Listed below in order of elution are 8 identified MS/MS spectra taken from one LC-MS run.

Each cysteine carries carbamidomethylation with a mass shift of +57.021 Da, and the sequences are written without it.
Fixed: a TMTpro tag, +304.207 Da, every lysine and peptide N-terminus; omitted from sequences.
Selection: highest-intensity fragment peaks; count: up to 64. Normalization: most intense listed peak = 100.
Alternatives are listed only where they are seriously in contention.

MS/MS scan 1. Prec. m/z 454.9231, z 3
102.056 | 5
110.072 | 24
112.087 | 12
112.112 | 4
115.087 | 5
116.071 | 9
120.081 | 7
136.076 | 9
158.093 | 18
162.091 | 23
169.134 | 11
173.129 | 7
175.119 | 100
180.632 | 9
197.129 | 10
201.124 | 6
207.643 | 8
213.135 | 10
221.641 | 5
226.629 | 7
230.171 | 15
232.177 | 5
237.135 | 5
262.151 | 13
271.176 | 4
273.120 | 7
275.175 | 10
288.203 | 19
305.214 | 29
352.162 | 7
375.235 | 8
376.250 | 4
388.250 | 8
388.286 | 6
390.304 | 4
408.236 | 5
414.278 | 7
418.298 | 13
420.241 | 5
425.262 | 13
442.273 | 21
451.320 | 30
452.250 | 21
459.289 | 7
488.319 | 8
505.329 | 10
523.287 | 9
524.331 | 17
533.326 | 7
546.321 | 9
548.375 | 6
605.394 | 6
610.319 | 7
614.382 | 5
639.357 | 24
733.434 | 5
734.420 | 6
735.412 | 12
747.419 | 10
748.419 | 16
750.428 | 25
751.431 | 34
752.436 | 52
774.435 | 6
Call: M(+15.99)ASIDVHLR picked at isotope +1 [near certain]
Matched intensity: 52%
Fragment matches:
102.056 | 5 "unassigned"
110.072 | 24 "Imm-H"
112.087 | 12 "Imm-R-NH3"
112.112 | 4 "unassigned"
115.087 | 5 "unassigned"
116.071 | 9 "unassigned"
120.081 | 7 "unassigned"
136.076 | 9 "unassigned"
158.093 | 18 "y1-NH3"
162.091 | 23 "unassigned"
169.134 | 11 "unassigned"
173.129 | 7 "int(SI-CO)"
175.119 | 100 "y1"
180.632 | 9 "unassigned"
197.129 | 10 "unassigned"
201.124 | 6 "int(SI)"
207.643 | 8 "unassigned"
213.135 | 10 "y3²⁺"
221.641 | 5 "unassigned"
226.629 | 7 "unassigned"
230.171 | 15 "unassigned"
232.177 | 5 "unassigned"
237.135 | 5 "int(VH)"
262.151 | 13 "unassigned"
271.176 | 4 "y2-NH3"
273.120 | 7 "unassigned"
275.175 | 10 "unassigned"
288.203 | 19 "y2"
305.214 | 29 "whole tag"
352.162 | 7 "int(DVH)"
375.235 | 8 "unassigned"
376.250 | 4 "unassigned"
388.250 | 8 "unassigned"
388.286 | 6 "unassigned"
390.304 | 4 "unassigned"
408.236 | 5 "y3-NH3"
414.278 | 7 "unassigned"
418.298 | 13 "unassigned"
420.241 | 5 "y7²⁺"
425.262 | 13 "y3"
442.273 | 21 "unassigned"
451.320 | 30 "unassigned"
452.250 | 21 "b1"
459.289 | 7 "b2-CH4SO"
488.319 | 8 "unassigned"
505.329 | 10 "unassigned"
523.287 | 9 "b2"
524.331 | 17 "y4"
533.326 | 7 "unassigned"
546.321 | 9 "b3-CH4SO"
548.375 | 6 "unassigned"
605.394 | 6 "unassigned"
610.319 | 7 "b3"
614.382 | 5 "unassigned"
639.357 | 24 "y5"
733.434 | 5 "unassigned"
734.420 | 6 "unassigned"
735.412 | 12 "y6-NH3"
747.419 | 10 "unassigned"
748.419 | 16 "unassigned"
750.428 | 25 "unassigned"
751.431 | 34 "unassigned"
752.436 | 52 "y6"
774.435 | 6 "b5-CH4SO"

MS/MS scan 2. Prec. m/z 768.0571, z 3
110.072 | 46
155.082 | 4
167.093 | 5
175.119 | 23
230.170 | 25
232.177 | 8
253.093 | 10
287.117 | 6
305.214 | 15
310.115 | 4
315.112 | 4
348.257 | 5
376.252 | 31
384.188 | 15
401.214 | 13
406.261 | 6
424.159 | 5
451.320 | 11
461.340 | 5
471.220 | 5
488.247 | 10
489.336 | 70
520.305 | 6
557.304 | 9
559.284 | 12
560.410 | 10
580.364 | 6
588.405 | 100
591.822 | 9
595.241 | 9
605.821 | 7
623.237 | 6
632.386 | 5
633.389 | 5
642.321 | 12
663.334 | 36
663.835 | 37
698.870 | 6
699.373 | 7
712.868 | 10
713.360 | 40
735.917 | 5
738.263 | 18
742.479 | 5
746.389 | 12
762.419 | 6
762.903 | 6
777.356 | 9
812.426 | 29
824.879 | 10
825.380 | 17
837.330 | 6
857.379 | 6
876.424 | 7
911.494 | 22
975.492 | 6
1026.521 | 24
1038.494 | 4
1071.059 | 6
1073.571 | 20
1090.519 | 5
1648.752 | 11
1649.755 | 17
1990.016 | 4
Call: ALVPGCGGGHDVVAM(+15.99)ASPER picked at isotope +2 [near certain]
Matched intensity: 74%
Fragment matches:
110.072 | 46 "Imm-H"
155.082 | 4 "int(PG)"
167.093 | 5 "unassigned"
175.119 | 23 "y1"
230.170 | 25 "unassigned"
232.177 | 8 "unassigned"
253.093 | 10 "int(HD)"
287.117 | 6 "unassigned"
305.214 | 15 "whole tag"
310.115 | 4 "int(GHD)"
315.112 | 4 "int(PGC)"
348.257 | 5 "a1"
376.252 | 31 "b1"
384.188 | 15 "y3-NH3"
401.214 | 13 "y3"
406.261 | 6 "unassigned"
424.159 | 5 "unassigned"
451.320 | 11 "unassigned"
461.340 | 5 "a2"
471.220 | 5 "y4-NH3"
488.247 | 10 "y4"
489.336 | 70 "b2"
520.305 | 6 "unassigned"
557.304 | 9 "unassigned"
559.284 | 12 "y5"
560.410 | 10 "a3"
580.364 | 6 "unassigned"
588.405 | 100 "b3"
591.822 | 9 "unassigned"
595.241 | 9 "unassigned"
605.821 | 7 "b10²⁺"
623.237 | 6 "unassigned"
632.386 | 5 "unassigned"
633.389 | 5 "unassigned"
642.321 | 12 "y6-CH4SO"
663.334 | 36 "b11²⁺"
663.835 | 37 "b11²⁺ isotope"
698.870 | 6 "unassigned"
699.373 | 7 "unassigned"
712.868 | 10 "b12²⁺"
713.360 | 40 "y7-CH4SO"
735.917 | 5 "unassigned"
738.263 | 18 "unassigned"
742.479 | 5 "b5"
746.389 | 12 "unassigned"
762.419 | 6 "unassigned"
762.903 | 6 "unassigned"
777.356 | 9 "y7"
812.426 | 29 "y8-CH4SO"
824.879 | 10 "unassigned"
825.380 | 17 "unassigned"
837.330 | 6 "unassigned"
857.379 | 6 "unassigned"
876.424 | 7 "y8"
911.494 | 22 "y9-CH4SO"
975.492 | 6 "y9"
1026.521 | 24 "y10-CH4SO"
1038.494 | 4 "unassigned"
1071.059 | 6 "unassigned"
1073.571 | 20 "b9"
1090.519 | 5 "y10"
1648.752 | 11 "y17-CH4SO"
1649.755 | 17 "y17-CH4SO isotope"
1990.016 | 4 "unassigned"

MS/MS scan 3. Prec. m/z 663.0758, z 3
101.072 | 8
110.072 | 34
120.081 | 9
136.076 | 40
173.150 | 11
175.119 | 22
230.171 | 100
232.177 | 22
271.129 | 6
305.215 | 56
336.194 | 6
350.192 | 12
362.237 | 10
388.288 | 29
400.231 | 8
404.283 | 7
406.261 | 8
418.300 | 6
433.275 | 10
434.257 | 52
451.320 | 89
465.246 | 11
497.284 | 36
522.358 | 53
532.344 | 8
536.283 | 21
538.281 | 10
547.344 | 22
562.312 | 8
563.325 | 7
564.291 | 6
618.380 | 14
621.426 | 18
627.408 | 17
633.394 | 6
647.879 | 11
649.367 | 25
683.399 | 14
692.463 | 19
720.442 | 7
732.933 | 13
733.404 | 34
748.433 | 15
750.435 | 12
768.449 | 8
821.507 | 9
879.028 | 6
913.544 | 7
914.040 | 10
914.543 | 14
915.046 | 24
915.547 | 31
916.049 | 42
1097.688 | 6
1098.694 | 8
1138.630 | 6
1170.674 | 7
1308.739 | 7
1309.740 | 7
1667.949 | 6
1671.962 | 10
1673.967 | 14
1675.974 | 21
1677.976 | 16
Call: EIADKEAVAK picked at isotope +1 [near certain]
Matched intensity: 38%
Fragment matches:
101.072 | 8 "unassigned"
110.072 | 34 "unassigned"
120.081 | 9 "unassigned"
136.076 | 40 "unassigned"
173.150 | 11 "unassigned"
175.119 | 22 "unassigned"
230.171 | 100 "unassigned"
232.177 | 22 "unassigned"
271.129 | 6 "unassigned"
305.215 | 56 "whole tag"
336.194 | 6 "unassigned"
350.192 | 12 "unassigned"
362.237 | 10 "unassigned"
388.288 | 29 "unassigned"
400.231 | 8 "unassigned"
404.283 | 7 "unassigned"
406.261 | 8 "a1"
418.300 | 6 "unassigned"
433.275 | 10 "unassigned"
434.257 | 52 "b1"
451.320 | 89 "y1"
465.246 | 11 "unassigned"
497.284 | 36 "unassigned"
522.358 | 53 "y2"
532.344 | 8 "unassigned"
536.283 | 21 "unassigned"
538.281 | 10 "unassigned"
547.344 | 22 "b2"
562.312 | 8 "unassigned"
563.325 | 7 "unassigned"
564.291 | 6 "unassigned"
618.380 | 14 "b3"
621.426 | 18 "y3"
627.408 | 17 "y6²⁺"
633.394 | 6 "int(KEA)"
647.879 | 11 "b6²⁺"
649.367 | 25 "unassigned"
683.399 | 14 "b7²⁺"
692.463 | 19 "y4"
720.442 | 7 "y8²⁺"
732.933 | 13 "b8²⁺"
733.404 | 34 "b4"
748.433 | 15 "unassigned"
750.435 | 12 "unassigned"
768.449 | 8 "b9²⁺"
821.507 | 9 "y5"
879.028 | 6 "unassigned"
913.544 | 7 "unassigned"
914.040 | 10 "unassigned"
914.543 | 14 "unassigned"
915.046 | 24 "unassigned"
915.547 | 31 "unassigned"
916.049 | 42 "unassigned"
1097.688 | 6 "unassigned"
1098.694 | 8 "unassigned"
1138.630 | 6 "unassigned"
1170.674 | 7 "unassigned"
1308.739 | 7 "unassigned"
1309.740 | 7 "unassigned"
1667.949 | 6 "unassigned"
1671.962 | 10 "unassigned"
1673.967 | 14 "unassigned"
1675.974 | 21 "unassigned"
1677.976 | 16 "unassigned"

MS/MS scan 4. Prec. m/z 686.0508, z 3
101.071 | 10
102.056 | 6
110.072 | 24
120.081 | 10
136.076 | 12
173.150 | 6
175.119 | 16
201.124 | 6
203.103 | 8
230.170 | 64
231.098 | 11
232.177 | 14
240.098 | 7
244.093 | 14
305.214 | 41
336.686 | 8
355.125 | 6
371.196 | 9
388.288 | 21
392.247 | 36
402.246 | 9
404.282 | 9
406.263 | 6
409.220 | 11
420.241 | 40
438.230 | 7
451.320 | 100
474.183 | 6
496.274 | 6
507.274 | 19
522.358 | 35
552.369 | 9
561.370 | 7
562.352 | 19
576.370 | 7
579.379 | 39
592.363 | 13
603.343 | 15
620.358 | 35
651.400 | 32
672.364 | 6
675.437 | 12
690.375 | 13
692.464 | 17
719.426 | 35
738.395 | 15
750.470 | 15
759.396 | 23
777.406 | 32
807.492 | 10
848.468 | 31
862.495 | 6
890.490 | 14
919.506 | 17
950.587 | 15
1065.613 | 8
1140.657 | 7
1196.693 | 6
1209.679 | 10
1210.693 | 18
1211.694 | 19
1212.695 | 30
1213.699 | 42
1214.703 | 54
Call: SPNSSITEQDIQK picked at isotope +1 [near certain]
Matched intensity: 34%
Fragment matches:
101.071 | 10 "Imm-Q"
102.056 | 6 "Imm-E"
110.072 | 24 "unassigned"
120.081 | 10 "unassigned"
136.076 | 12 "unassigned"
173.150 | 6 "unassigned"
175.119 | 16 "unassigned"
201.124 | 6 "unassigned"
203.103 | 8 "unassigned"
230.170 | 64 "unassigned"
231.098 | 11 "unassigned"
232.177 | 14 "unassigned"
240.098 | 7 "unassigned"
244.093 | 14 "unassigned"
305.214 | 41 "whole tag"
336.686 | 8 "unassigned"
355.125 | 6 "unassigned"
371.196 | 9 "unassigned"
388.288 | 21 "unassigned"
392.247 | 36 "b1"
402.246 | 9 "unassigned"
404.282 | 9 "unassigned"
406.263 | 6 "unassigned"
409.220 | 11 "unassigned"
420.241 | 40 "unassigned"
438.230 | 7 "unassigned"
451.320 | 100 "y1"
474.183 | 6 "int(TEQD)"
496.274 | 6 "unassigned"
507.274 | 19 "unassigned"
522.358 | 35 "unassigned"
552.369 | 9 "unassigned"
561.370 | 7 "y2-H2O"
562.352 | 19 "y2-NH3"
576.370 | 7 "unassigned"
579.379 | 39 "y2"
592.363 | 13 "unassigned"
603.343 | 15 "b3"
620.358 | 35 "unassigned"
651.400 | 32 "unassigned"
672.364 | 6 "b4-H2O"
675.437 | 12 "y3-NH3"
690.375 | 13 "b4"
692.464 | 17 "y3"
719.426 | 35 "unassigned"
738.395 | 15 "unassigned"
750.470 | 15 "unassigned"
759.396 | 23 "b5-H2O"
777.406 | 32 "b5"
807.492 | 10 "y4"
848.468 | 31 "unassigned"
862.495 | 6 "a6"
890.490 | 14 "b6"
919.506 | 17 "unassigned"
950.587 | 15 "unassigned"
1065.613 | 8 "unassigned"
1140.657 | 7 "unassigned"
1196.693 | 6 "unassigned"
1209.679 | 10 "unassigned"
1210.693 | 18 "unassigned"
1211.694 | 19 "unassigned"
1212.695 | 30 "unassigned"
1213.699 | 42 "unassigned"
1214.703 | 54 "unassigned"

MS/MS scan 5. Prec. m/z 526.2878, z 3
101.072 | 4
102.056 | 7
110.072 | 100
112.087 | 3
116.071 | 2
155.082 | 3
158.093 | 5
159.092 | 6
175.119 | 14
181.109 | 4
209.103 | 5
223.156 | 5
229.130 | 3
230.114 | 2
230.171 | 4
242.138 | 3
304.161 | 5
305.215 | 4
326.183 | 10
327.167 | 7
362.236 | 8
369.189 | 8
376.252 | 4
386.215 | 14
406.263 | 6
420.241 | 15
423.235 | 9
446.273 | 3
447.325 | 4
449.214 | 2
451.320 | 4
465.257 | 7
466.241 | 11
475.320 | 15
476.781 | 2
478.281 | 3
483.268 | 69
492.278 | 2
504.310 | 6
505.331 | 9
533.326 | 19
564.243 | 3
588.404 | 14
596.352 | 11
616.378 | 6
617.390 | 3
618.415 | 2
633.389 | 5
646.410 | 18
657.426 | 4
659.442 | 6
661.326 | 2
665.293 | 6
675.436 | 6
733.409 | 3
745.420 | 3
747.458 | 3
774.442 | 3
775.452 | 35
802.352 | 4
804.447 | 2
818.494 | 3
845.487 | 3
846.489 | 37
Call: GLLSVHTMEER picked at isotope +1 [near certain]
Matched intensity: 33%
Fragment matches:
101.072 | 4 "unassigned"
102.056 | 7 "Imm-E"
110.072 | 100 "Imm-H"
112.087 | 3 "Imm-R-NH3"
116.071 | 2 "unassigned"
155.082 | 3 "unassigned"
158.093 | 5 "y1-NH3"
159.092 | 6 "unassigned"
175.119 | 14 "y1"
181.109 | 4 "unassigned"
209.103 | 5 "unassigned"
223.156 | 5 "unassigned"
229.130 | 3 "unassigned"
230.114 | 2 "unassigned"
230.171 | 4 "unassigned"
242.138 | 3 "unassigned"
304.161 | 5 "y2"
305.215 | 4 "whole tag"
326.183 | 10 "unassigned"
327.167 | 7 "unassigned"
362.236 | 8 "b1"
369.189 | 8 "unassigned"
376.252 | 4 "unassigned"
386.215 | 14 "unassigned"
406.263 | 6 "unassigned"
420.241 | 15 "unassigned"
423.235 | 9 "unassigned"
446.273 | 3 "unassigned"
447.325 | 4 "a2"
449.214 | 2 "unassigned"
451.320 | 4 "unassigned"
465.257 | 7 "unassigned"
466.241 | 11 "unassigned"
475.320 | 15 "b2"
476.781 | 2 "unassigned"
478.281 | 3 "unassigned"
483.268 | 69 "unassigned"
492.278 | 2 "unassigned"
504.310 | 6 "unassigned"
505.331 | 9 "unassigned"
533.326 | 19 "unassigned"
564.243 | 3 "y4"
588.404 | 14 "b3"
596.352 | 11 "unassigned"
616.378 | 6 "unassigned"
617.390 | 3 "unassigned"
618.415 | 2 "unassigned"
633.389 | 5 "unassigned"
646.410 | 18 "unassigned"
657.426 | 4 "b4-H2O"
659.442 | 6 "unassigned"
661.326 | 2 "unassigned"
665.293 | 6 "y5"
675.436 | 6 "b4"
733.409 | 3 "unassigned"
745.420 | 3 "unassigned"
747.458 | 3 "unassigned"
774.442 | 3 "unassigned"
775.452 | 35 "unassigned"
802.352 | 4 "y6"
804.447 | 2 "unassigned"
818.494 | 3 "unassigned"
845.487 | 3 "unassigned"
846.489 | 37 "unassigned"

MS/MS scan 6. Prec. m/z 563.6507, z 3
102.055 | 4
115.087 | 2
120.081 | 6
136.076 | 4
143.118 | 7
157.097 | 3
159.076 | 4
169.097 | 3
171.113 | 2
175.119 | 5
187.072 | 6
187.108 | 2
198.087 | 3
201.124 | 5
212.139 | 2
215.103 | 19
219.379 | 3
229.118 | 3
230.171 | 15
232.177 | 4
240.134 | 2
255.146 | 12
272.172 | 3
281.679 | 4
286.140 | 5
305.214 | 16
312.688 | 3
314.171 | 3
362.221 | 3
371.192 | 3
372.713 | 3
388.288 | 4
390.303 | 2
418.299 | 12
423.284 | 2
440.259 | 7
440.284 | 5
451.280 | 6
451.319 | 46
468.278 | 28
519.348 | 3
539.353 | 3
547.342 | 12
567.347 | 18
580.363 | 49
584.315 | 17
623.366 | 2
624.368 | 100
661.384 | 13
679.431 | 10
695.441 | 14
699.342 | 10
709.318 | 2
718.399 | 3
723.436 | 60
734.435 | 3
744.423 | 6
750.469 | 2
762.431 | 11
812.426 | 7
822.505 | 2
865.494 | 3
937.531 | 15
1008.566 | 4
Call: LENTLLDGSPAPR picked at isotope +2 [near certain]
Matched intensity: 22%
Fragment matches:
102.055 | 4 "Imm-E"
115.087 | 2 "unassigned"
120.081 | 6 "unassigned"
136.076 | 4 "unassigned"
143.118 | 7 "unassigned"
157.097 | 3 "unassigned"
159.076 | 4 "unassigned"
169.097 | 3 "unassigned"
171.113 | 2 "unassigned"
175.119 | 5 "y1"
187.072 | 6 "unassigned"
187.108 | 2 "unassigned"
198.087 | 3 "unassigned"
201.124 | 5 "unassigned"
212.139 | 2 "unassigned"
215.103 | 19 "unassigned"
219.379 | 3 "unassigned"
229.118 | 3 "unassigned"
230.171 | 15 "unassigned"
232.177 | 4 "unassigned"
240.134 | 2 "unassigned"
255.146 | 12 "y2-NH3"
272.172 | 3 "y2"
281.679 | 4 "unassigned"
286.140 | 5 "unassigned"
305.214 | 16 "whole tag"
312.688 | 3 "unassigned"
314.171 | 3 "unassigned"
362.221 | 3 "unassigned"
371.192 | 3 "unassigned"
372.713 | 3 "unassigned"
388.288 | 4 "unassigned"
390.303 | 2 "a1"
418.299 | 12 "b1"
423.284 | 2 "unassigned"
440.259 | 7 "y4"
440.284 | 5 "unassigned"
451.280 | 6 "unassigned"
451.319 | 46 "unassigned"
468.278 | 28 "unassigned"
519.348 | 3 "a2"
539.353 | 3 "unassigned"
547.342 | 12 "b2"
567.347 | 18 "unassigned"
580.363 | 49 "unassigned"
584.315 | 17 "y6"
623.366 | 2 "unassigned"
624.368 | 100 "unassigned"
661.384 | 13 "b3"
679.431 | 10 "unassigned"
695.441 | 14 "unassigned"
699.342 | 10 "y7"
709.318 | 2 "unassigned"
718.399 | 3 "unassigned"
723.436 | 60 "unassigned"
734.435 | 3 "a4"
744.423 | 6 "b4-H2O"
750.469 | 2 "unassigned"
762.431 | 11 "b4"
812.426 | 7 "y8"
822.505 | 2 "unassigned"
865.494 | 3 "unassigned"
937.531 | 15 "unassigned"
1008.566 | 4 "unassigned"

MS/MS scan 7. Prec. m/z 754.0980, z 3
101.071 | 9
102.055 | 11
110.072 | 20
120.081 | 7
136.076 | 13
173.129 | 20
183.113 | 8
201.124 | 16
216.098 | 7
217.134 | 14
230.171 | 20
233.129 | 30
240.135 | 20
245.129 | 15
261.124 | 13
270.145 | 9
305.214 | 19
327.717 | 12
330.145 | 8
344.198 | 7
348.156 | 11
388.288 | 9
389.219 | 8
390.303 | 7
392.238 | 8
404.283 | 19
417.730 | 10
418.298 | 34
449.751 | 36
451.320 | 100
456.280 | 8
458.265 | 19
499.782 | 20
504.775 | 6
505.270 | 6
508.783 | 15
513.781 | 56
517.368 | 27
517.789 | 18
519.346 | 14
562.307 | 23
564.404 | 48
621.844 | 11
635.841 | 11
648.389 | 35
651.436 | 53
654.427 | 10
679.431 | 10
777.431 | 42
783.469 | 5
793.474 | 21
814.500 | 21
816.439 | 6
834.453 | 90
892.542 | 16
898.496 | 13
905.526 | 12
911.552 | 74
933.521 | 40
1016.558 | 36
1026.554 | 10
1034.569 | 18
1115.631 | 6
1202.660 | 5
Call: ITEEGVTVSQPYSLK picked at isotope +1 [near certain]
Matched intensity: 61%
Fragment matches:
101.071 | 9 "Imm-Q"
102.055 | 11 "Imm-E"
110.072 | 20 "unassigned"
120.081 | 7 "unassigned"
136.076 | 13 "Imm-Y"
173.129 | 20 "int(VT-CO)"
183.113 | 8 "int(VT-H2O)"
201.124 | 16 "int(VT)"
216.098 | 7 "int(SQ)"
217.134 | 14 "unassigned"
230.171 | 20 "unassigned"
233.129 | 30 "int(PY-CO)"
240.135 | 20 "unassigned"
245.129 | 15 "unassigned"
261.124 | 13 "int(PY)"
270.145 | 9 "unassigned"
305.214 | 19 "whole tag"
327.717 | 12 "unassigned"
330.145 | 8 "int(PYS-H2O)"
344.198 | 7 "unassigned"
348.156 | 11 "int(PYS)"
388.288 | 9 "unassigned"
389.219 | 8 "unassigned"
390.303 | 7 "a1"
392.238 | 8 "unassigned"
404.283 | 19 "unassigned"
417.730 | 10 "unassigned"
418.298 | 34 "b1"
449.751 | 36 "unassigned"
451.320 | 100 "y1"
456.280 | 8 "y5²⁺"
458.265 | 19 "unassigned"
499.782 | 20 "unassigned"
504.775 | 6 "unassigned"
505.270 | 6 "unassigned"
508.783 | 15 "unassigned"
513.781 | 56 "unassigned"
517.368 | 27 "unassigned"
517.789 | 18 "unassigned"
519.346 | 14 "b2"
562.307 | 23 "unassigned"
564.404 | 48 "y2"
621.844 | 11 "unassigned"
635.841 | 11 "unassigned"
648.389 | 35 "b3"
651.436 | 53 "y3"
654.427 | 10 "unassigned"
679.431 | 10 "unassigned"
777.431 | 42 "b4"
783.469 | 5 "unassigned"
793.474 | 21 "unassigned"
814.500 | 21 "y4"
816.439 | 6 "b5-H2O"
834.453 | 90 "b5"
892.542 | 16 "unassigned"
898.496 | 13 "unassigned"
905.526 | 12 "a6"
911.552 | 74 "y5"
933.521 | 40 "b6"
1016.558 | 36 "b7-H2O"
1026.554 | 10 "unassigned"
1034.569 | 18 "b7"
1115.631 | 6 "b8-H2O"
1202.660 | 5 "b9-H2O"

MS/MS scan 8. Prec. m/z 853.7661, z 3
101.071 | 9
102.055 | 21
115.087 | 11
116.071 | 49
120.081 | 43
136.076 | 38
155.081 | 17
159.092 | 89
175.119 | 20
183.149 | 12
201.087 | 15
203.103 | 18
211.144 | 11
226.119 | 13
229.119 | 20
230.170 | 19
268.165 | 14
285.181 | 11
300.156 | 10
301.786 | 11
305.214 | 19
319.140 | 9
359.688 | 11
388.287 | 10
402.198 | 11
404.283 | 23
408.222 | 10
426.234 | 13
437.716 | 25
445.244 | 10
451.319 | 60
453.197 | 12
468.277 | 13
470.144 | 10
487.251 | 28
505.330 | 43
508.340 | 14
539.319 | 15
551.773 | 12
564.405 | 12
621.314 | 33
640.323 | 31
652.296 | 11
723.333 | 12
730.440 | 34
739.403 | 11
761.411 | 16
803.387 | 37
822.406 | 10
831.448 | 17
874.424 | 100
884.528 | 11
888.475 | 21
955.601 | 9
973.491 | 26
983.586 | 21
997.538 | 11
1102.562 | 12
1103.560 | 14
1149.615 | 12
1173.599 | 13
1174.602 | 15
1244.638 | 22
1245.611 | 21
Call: YGDYAVEAAWPLGSAIEAVSSP picked at isotope +2 [very likely]
Matched intensity: 37%
Fragment matches:
101.071 | 9 "unassigned"
102.055 | 21 "Imm-E"
115.087 | 11 "unassigned"
116.071 | 49 "y1"
120.081 | 43 "unassigned"
136.076 | 38 "Imm-Y"
155.081 | 17 "unassigned"
159.092 | 89 "Imm-W"
175.119 | 20 "unassigned"
183.149 | 12 "unassigned"
201.087 | 15 "unassigned"
203.103 | 18 "y2"
211.144 | 11 "unassigned"
226.119 | 13 "unassigned"
229.119 | 20 "unassigned"
230.170 | 19 "unassigned"
268.165 | 14 "int(PLG)"
285.181 | 11 "unassigned"
300.156 | 10 "int(AVE)"
301.786 | 11 "unassigned"
305.214 | 19 "whole tag"
319.140 | 9 "unassigned"
359.688 | 11 "unassigned"
388.287 | 10 "unassigned"
402.198 | 11 "unassigned"
404.283 | 23 "unassigned"
408.222 | 10 "unassigned"
426.234 | 13 "int(PLGSA)"
437.716 | 25 "unassigned"
445.244 | 10 "unassigned"
451.319 | 60 "unassigned"
453.197 | 12 "unassigned"
468.277 | 13 "b1"
470.144 | 10 "unassigned"
487.251 | 28 "unassigned"
505.330 | 43 "unassigned"
508.340 | 14 "unassigned"
539.319 | 15 "int(PLGSAI)"
551.773 | 12 "unassigned"
564.405 | 12 "unassigned"
621.314 | 33 "unassigned"
640.323 | 31 "b3"
652.296 | 11 "unassigned"
723.333 | 12 "unassigned"
730.440 | 34 "unassigned"
739.403 | 11 "unassigned"
761.411 | 16 "unassigned"
803.387 | 37 "b4"
822.406 | 10 "unassigned"
831.448 | 17 "unassigned"
874.424 | 100 "b5"
884.528 | 11 "unassigned"
888.475 | 21 "unassigned"
955.601 | 9 "unassigned"
973.491 | 26 "b6"
983.586 | 21 "unassigned"
997.538 | 11 "unassigned"
1102.562 | 12 "unassigned"
1103.560 | 14 "unassigned"
1149.615 | 12 "unassigned"
1173.599 | 13 "unassigned"
1174.602 | 15 "unassigned"
1244.638 | 22 "unassigned"
1245.611 | 21 "unassigned"

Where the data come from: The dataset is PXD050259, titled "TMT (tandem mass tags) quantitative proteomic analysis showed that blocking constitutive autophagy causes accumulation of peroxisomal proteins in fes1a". Organism(s): Arabidopsis thaliana. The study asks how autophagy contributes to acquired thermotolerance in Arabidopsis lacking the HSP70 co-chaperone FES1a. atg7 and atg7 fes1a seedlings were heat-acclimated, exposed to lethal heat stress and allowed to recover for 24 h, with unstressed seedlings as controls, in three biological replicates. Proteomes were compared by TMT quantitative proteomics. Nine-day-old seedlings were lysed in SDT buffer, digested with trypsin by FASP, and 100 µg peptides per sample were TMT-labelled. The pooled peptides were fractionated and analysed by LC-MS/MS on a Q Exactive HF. The sample: material: seedlings; medium: MS solid medium. Proteolysis was carried out with trypsin. Fragmentation by HCD; spectra measured on Q Exactive HF.